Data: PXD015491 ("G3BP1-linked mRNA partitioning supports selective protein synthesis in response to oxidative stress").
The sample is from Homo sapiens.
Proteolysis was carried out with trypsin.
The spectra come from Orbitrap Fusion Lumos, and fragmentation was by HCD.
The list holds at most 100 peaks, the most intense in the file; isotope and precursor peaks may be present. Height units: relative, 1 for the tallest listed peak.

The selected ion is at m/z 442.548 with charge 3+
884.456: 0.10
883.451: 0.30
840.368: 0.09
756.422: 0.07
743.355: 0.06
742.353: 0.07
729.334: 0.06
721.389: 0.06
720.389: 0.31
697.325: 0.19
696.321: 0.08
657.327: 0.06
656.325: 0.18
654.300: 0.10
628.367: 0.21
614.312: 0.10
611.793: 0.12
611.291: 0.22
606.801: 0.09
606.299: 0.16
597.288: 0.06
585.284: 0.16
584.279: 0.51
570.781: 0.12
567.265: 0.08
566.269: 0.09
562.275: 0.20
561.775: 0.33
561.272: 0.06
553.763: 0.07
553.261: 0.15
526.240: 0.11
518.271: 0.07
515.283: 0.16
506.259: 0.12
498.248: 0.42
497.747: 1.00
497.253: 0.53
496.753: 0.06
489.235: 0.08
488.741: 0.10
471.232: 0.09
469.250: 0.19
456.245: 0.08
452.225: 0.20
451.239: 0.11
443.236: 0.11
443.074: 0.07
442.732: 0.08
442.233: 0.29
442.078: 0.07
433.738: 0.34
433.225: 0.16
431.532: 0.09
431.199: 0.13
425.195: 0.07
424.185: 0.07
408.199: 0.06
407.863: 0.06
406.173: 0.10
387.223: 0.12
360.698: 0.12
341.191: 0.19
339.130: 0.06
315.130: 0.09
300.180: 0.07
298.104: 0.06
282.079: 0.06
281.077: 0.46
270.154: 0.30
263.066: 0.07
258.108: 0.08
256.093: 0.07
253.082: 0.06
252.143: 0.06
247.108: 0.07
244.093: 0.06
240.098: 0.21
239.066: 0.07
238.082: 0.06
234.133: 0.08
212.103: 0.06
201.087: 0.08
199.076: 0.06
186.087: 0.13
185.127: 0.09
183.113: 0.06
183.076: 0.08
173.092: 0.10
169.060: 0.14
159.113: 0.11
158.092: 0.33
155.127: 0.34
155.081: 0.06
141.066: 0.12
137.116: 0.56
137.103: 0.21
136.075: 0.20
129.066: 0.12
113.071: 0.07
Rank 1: NAEQYK[Label:13C(6)15N(2)]DQADK[Label:13C(6)15N(2)] (prob. 0.99)
Chemical formula: C42[13C]12H84N12[15N]4O22
Calculated mass: 1324.6230 Da
Matched intensity: 58%
Bond coverage: 10 of 10
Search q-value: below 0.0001
Organism: Homo sapiens
Observed mass: 1324.622 Da
Residues whose order the peaks leave open: none
Peak labels: y(8)-NH3++ (497.747), y(1)-H2O+ (137.116), y(8)-H2O++ (497.253), y(5)+ (584.279), y(8)-NH3++ 13C (498.248), y(1)+ (155.127), y(9)-H2O++ (561.775), a(2)+ (158.092), y(6)+ (720.389), y(2)+ (270.154), y(7)+ (883.451), EQ-H2O internal (240.098), y(9)-H2O++ 13C (562.275), Imm-Y (136.075), y(4)-NH3+ (452.225), y(4)+ (469.250), y(3)+ (341.191), y(10)++ (606.299), y(7)-H2O++ (433.225), y(5)+ 13C (585.284), b(2)-NH3+ (169.060), b(2)+ (186.087), y(9)++ (570.781), y(8)++ (506.259), y(6)++ (360.698), y(4)-H2O+ (451.239), y(7)+ 13C (884.456), AE-CO internal (173.092), y(5)-H2O+ (566.269), y(10)++ 13C (606.801), b(7)-NH3+ (840.368), b(3)+ (315.130), EQ internal (258.108), AE-H2O internal (183.076), AE internal (201.087), YK[Label:13C(6)15N(2)] internal (300.180), b(6)+ (742.353), DQ internal (244.093), y(10)-H2O++ (597.288), y(2)-H2O+ (252.143), b(6)+ 13C (743.355), y(6)+ 13C (721.389), b(3)-NH3+ (298.104)